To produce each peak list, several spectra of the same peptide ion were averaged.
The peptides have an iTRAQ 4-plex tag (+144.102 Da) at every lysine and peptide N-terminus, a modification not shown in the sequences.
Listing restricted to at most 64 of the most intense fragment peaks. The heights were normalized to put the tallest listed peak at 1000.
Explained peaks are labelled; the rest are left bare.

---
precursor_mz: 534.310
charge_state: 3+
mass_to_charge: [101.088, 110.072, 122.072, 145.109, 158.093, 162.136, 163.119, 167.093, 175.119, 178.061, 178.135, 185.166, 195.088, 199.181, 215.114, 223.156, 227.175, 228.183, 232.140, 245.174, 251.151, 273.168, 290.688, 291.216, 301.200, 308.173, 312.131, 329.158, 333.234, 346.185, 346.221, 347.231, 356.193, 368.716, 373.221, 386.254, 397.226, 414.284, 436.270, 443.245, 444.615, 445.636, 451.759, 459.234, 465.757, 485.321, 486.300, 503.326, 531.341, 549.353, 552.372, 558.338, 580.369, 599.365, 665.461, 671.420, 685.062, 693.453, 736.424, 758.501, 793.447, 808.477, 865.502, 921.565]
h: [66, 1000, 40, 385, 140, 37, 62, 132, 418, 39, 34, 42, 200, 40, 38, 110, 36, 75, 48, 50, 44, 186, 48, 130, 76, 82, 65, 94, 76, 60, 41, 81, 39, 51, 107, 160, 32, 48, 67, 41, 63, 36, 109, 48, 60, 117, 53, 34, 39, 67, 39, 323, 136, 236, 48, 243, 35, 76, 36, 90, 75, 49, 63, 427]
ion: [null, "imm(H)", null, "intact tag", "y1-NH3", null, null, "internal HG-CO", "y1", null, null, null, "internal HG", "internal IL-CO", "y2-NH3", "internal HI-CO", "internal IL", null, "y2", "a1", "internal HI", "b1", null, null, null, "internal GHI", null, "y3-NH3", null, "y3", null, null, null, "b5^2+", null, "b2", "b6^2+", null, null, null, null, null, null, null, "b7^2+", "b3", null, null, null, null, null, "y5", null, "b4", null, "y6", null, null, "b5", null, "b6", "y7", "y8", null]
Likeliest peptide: QLVNHGHILVNGR (0.99)
Calculated monoisotopic mass: 1599.9079 Da
Matched intensity: 64%
Backbone bonds with an ion: 11 of 12
From protein: Small ribosomal subunit protein uS4c (rps4, P56799)
Protein's organism: Arabidopsis thaliana
Stretches of unproven order: L9-V10

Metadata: Sample organism: Arabidopsis thaliana. Precursor fragmentation: HCD.